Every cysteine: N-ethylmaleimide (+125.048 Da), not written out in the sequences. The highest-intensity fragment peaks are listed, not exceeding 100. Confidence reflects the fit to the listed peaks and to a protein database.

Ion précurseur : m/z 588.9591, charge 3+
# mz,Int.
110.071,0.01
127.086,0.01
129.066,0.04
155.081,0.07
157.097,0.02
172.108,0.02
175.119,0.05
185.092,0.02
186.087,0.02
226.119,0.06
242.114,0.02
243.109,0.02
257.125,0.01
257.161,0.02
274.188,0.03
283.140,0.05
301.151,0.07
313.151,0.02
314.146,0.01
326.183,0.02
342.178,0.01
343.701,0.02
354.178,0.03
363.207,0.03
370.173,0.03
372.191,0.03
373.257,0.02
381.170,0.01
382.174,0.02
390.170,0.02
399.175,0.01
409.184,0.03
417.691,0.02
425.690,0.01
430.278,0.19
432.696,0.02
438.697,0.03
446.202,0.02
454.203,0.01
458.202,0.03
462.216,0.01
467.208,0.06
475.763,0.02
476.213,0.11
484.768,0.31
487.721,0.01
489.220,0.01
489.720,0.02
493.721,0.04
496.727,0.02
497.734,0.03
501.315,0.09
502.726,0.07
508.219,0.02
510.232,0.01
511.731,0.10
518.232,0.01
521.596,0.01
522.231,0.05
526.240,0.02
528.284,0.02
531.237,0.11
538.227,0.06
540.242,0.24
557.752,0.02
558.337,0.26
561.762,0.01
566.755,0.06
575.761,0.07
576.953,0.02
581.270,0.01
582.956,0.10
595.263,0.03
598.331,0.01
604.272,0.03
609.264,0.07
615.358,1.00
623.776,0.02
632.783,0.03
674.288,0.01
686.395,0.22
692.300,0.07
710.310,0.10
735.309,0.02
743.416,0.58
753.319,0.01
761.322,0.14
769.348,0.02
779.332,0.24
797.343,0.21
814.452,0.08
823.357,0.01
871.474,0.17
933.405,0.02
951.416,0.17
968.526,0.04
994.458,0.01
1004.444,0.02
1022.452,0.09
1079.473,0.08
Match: SPSHEATSPGAGAGGAGVVR
Conf.: 99%
Chemical formula: C72H117N25O27 | Monoisotopic mass: 1763.8551 Da | Precursor mass error: +0.2 ppm | Intensity explained: 87% | Cleavages seen: 17 of 19 | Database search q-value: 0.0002 | Stretches of unproven order: S1-P2, S3-H4
Assigned peaks:
mz,ion
175.119,y1
274.188,y2
373.257,y3
430.278,y4
501.315,y5
558.337,y6
615.358,y7
686.395,y8
343.701,y8^2
743.416,y9
814.452,y10
871.474,y11
968.526,y12
484.768,y12^2
528.284,y13^2
185.092,b2
409.184,b4
538.227,b5
609.264,b6
710.310,b7
797.343,b8
399.175,b8^2
951.416,b10
476.213,b10^2
1022.452,b11
511.731,b11^2
1079.473,b12
540.242,b12^2
575.761,b13^2
604.272,b14^2
632.783,b15^2
257.161,y2-NH3
598.331,y7-NH3
692.300,b7-H2O
779.332,b8-H2O
390.170,b8-H2O^2
438.697,b9-H2O^2
933.405,b10-H2O
467.208,b10-H2O^2
1004.444,b11-H2O
502.726,b11-H2O^2
531.237,b12-H2O^2
566.755,b13-H2O^2
595.263,b14-H2O^2
623.776,b15-H2O^2
157.097,a2
510.232,a5
581.270,a6
769.348,a8
994.458,a11
582.956,prec-H2O^3
127.086,int(PG-CO)
129.066,int(GA)
155.081,int(PG)
186.087,int(GAG)
226.119,int(PGA)
242.114,int(SPG)
243.109,int(GAGG)
257.125,int(GAGA)
283.140,int(PGAG)
313.151,int(SPGA)
354.178,int(PGAGA)
522.231,int(PSHEA)
110.071,immonium H

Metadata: The study covers Yarrowia lipolytica and Rhodotorula toruloides. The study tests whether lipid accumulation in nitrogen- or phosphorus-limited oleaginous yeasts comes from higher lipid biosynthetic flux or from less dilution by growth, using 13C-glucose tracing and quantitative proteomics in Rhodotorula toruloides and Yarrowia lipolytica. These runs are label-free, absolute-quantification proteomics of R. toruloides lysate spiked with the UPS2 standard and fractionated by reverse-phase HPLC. Conditions of this sample: strain: IFO0880; material: cells; method: label-free data-dependent acquisition, Orbitrap Fusion Lumos. Protein cleavage by trypsin. The experiment used HCD for fragmentation.